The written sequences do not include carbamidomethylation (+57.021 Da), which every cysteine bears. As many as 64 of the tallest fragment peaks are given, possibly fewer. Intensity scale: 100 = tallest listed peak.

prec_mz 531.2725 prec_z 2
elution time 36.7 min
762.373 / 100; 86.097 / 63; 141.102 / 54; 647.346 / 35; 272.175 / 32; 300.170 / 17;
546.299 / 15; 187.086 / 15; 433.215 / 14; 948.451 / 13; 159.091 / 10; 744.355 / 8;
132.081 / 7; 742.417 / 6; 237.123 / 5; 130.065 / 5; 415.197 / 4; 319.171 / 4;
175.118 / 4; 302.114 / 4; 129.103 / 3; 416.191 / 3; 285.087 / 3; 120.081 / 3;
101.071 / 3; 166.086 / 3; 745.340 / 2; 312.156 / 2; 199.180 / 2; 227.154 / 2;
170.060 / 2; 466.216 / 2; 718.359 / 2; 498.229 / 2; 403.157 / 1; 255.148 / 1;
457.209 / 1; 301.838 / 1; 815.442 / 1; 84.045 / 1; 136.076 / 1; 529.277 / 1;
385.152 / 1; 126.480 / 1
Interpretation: LWDTLNSGR 0.99
PTMs: none
Theoretical neutral mass: 1060.5302 Da
Matched intensity: 73%
Bond coverage: 7 of 8
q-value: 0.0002
Protein match: Citrate synthase (SMACR_02401, A0A8S8ZFM5)
Residues: 337-345
Protein's organism: Sordaria macrospora
Precursor neutral mass: 1060.530 Da
Specificity: one end was not made by the enzyme
Order not shown by the fragments: S7-G8
Peak assignments:
762.373 / 100 y7; 86.097 / 63 Imm-L/I; 141.102 / 54 none; 647.346 / 35 y6; 272.175 / 32 a2; 300.170 / 17 b2;
546.299 / 15 y5; 187.086 / 15 none; 433.215 / 14 y4; 948.451 / 13 y8; 159.091 / 10 Imm-W; 744.355 / 8 y7-H2O;
132.081 / 7 none; 742.417 / 6 none; 237.123 / 5 none; 130.065 / 5 none; 415.197 / 4 b3; 319.171 / 4 y3;
175.118 / 4 y1; 302.114 / 4 WD internal; 129.103 / 3 none; 416.191 / 3 y4-NH3; 285.087 / 3 none; 120.081 / 3 none;
101.071 / 3 none; 166.086 / 3 none; 745.340 / 2 y7-NH3; 312.156 / 2 none; 199.180 / 2 none; 227.154 / 2 none;
170.060 / 2 none; 466.216 / 2 y8-NH3(2+); 718.359 / 2 none; 498.229 / 2 b4-H2O; 403.157 / 1 none; 255.148 / 1 none;
457.209 / 1 none; 301.838 / 1 none; 815.442 / 1 none; 84.045 / 1 none; 136.076 / 1 none; 529.277 / 1 y5-NH3;
385.152 / 1 none; 126.480 / 1 none

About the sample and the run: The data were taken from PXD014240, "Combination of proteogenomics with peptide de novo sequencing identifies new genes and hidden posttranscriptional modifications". The sample was taken from Sordaria macrospora. The sample: strain: R19027 (wild type); genotype: wild type; genome: PRJNA391581; material: mycelium; time: 7 days; medium: BMM liquid medium; method: trypsin digestion, pH 8. Proteins were digested with trypsin.